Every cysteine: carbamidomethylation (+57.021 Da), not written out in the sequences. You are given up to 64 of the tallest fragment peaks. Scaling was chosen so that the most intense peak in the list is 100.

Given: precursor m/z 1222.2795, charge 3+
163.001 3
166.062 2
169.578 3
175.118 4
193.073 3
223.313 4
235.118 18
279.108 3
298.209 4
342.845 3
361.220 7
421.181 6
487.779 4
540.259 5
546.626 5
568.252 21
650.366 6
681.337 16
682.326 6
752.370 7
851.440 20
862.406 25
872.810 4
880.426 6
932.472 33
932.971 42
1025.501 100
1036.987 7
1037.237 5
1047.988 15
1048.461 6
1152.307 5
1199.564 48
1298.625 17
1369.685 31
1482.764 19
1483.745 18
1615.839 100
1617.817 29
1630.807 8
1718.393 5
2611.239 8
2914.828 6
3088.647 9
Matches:
1. MRYFYTAVSRPSRGEPHFIAVGYVDDTQFVR | 90%
Molecular formula: C167H246N46O46S
Calculated monoisotopic mass: 3663.8045 Da
Precursor error: +3.3 ppm
Neutral mass: 3663.817 Da
Order not shown by the fragments: M1-T6, A7-R13, G14-E15, P16-F18, G22-V24, T27-V30
Peak annotations:
y1+ 175.118
int(PH) 235.118
y5+ 650.366
b6+ 862.406
y7+ 880.426
y16++ 932.472
y16++ 13C 932.971
y18++ 1025.501
y10+ 1199.564
y11+ 1298.625
y12+ 1369.685
y13+ 1482.764
b13+ 1615.839

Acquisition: The analysed material came from Homo sapiens. The data were collected using HCD fragmentation.